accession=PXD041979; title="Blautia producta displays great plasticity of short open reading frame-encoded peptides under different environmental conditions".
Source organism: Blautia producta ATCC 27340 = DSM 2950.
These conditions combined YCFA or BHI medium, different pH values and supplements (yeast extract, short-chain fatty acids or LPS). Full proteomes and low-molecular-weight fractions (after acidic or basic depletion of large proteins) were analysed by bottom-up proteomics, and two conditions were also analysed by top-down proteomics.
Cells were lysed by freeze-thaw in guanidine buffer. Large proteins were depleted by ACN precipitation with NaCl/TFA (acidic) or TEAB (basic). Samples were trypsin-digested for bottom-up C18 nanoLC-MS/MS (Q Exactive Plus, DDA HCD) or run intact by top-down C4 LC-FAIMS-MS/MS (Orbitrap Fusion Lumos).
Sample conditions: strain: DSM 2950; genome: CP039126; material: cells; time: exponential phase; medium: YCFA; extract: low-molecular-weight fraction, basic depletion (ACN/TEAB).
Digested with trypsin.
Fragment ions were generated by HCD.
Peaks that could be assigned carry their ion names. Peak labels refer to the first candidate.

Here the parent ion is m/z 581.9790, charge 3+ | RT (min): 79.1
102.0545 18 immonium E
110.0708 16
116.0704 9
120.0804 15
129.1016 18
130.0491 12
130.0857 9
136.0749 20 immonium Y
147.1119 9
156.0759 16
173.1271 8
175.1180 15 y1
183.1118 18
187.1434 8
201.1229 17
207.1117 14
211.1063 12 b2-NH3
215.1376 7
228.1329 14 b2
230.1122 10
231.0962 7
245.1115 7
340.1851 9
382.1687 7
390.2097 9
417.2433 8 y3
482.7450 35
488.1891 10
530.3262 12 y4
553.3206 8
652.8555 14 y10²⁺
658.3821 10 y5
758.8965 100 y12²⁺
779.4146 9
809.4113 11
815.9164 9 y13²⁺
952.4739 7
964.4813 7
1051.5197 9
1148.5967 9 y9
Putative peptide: LNPDRPVYMQLIER (near certain)
Molecular formula: C77H126N22O22S; Calculated mass: 1742.9138 Da; Bonds covered: 8 of 13; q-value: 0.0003